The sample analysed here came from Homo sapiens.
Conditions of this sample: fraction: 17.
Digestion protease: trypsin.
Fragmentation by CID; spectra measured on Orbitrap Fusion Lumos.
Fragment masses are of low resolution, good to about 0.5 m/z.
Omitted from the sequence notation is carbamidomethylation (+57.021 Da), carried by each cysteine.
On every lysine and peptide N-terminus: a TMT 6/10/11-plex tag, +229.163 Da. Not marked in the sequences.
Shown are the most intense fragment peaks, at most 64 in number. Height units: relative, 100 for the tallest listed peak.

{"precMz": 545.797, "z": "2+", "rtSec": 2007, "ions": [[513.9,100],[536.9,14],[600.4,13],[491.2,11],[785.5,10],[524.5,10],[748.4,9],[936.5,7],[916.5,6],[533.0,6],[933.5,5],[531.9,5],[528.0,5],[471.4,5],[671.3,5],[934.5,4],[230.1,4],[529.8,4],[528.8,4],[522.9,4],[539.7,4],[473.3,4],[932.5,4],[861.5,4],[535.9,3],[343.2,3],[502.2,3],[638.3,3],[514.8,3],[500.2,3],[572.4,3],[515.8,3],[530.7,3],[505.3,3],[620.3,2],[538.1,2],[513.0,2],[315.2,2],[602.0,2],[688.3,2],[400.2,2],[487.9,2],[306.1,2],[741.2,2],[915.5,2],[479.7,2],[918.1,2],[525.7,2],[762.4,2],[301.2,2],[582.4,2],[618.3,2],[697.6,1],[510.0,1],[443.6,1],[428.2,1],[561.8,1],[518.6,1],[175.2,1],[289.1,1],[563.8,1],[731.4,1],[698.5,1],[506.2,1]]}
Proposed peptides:
1. LQEANMR: 99%
Mods: only the fixed ones
Molecular formula: C42[13C]4H80N13[15N]O14S
Monoisotopic mass: 1089.5804 Da
Species: Homo sapiens
Observed mass: 1089.579 Da
Order taken from the database: none
Fragment matches:
315.2 → a1
343.2 → b1
471.4 → b2
491.2 → y4
536.9 → prec-H2O++
572.4 → a3
600.4 → b3
620.3 → y5
671.3 → b4
748.4 → y6
785.5 → b5
916.5 → b6